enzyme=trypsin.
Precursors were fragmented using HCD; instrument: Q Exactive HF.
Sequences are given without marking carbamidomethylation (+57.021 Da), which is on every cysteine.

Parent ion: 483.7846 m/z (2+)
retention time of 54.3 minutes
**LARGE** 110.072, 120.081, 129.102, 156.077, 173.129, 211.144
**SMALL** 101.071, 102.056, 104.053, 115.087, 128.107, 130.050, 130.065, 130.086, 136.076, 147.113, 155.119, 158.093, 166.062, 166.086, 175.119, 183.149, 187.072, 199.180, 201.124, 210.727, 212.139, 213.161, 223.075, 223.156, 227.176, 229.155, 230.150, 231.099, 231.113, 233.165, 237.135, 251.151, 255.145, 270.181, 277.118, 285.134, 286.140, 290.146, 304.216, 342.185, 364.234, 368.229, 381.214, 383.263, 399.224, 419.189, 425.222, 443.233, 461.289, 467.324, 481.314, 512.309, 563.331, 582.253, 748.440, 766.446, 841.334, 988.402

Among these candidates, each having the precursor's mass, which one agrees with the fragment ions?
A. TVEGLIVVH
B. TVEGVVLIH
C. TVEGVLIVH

Candidate C: TVEGVLIVH.

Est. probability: 99%
Matched peaks: 102.056: imm. E, 110.072: imm. H, 156.077: y1+, 173.129: a2+, 201.124: b2+, 237.135: y2-H2O+, 255.145: y2+, 270.181: internal GVL, 286.140: internal VEG, 368.229: y3+, 383.263: internal GVLI, 399.224: internal EGVL, 481.314: y4+, 748.440: y7-H2O+, 766.446: y7+